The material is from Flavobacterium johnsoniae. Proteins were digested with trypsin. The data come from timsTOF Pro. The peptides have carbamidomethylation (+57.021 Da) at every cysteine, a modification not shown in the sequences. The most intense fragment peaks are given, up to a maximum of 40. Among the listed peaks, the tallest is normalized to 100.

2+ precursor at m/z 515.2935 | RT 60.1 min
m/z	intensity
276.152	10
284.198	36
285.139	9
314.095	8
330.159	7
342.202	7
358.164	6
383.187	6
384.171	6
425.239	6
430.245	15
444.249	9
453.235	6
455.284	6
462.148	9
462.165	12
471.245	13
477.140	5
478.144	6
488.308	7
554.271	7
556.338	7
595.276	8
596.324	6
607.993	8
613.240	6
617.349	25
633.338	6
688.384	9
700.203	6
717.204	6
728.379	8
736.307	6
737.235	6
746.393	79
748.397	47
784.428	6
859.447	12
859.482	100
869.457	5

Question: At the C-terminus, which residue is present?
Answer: Lysine [K].

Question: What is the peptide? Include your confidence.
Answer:
  GIIEEVIEK: confident, 99%

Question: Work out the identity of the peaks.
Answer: y7 at 859.482, y6 at 746.393, b3 at 284.198, y5 at 617.349, y7 2+ at 430.245, internal-IEEV at 471.245, y2 at 276.152, y6-H2O at 728.379, y4 at 488.308, internal-EVI at 342.202, internal-EEV at 358.164

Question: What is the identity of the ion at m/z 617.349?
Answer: m/z: 617.349 | Ion: y5 | Description: the last 5 residues (EVIEK), charge 1+

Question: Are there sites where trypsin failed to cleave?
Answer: None.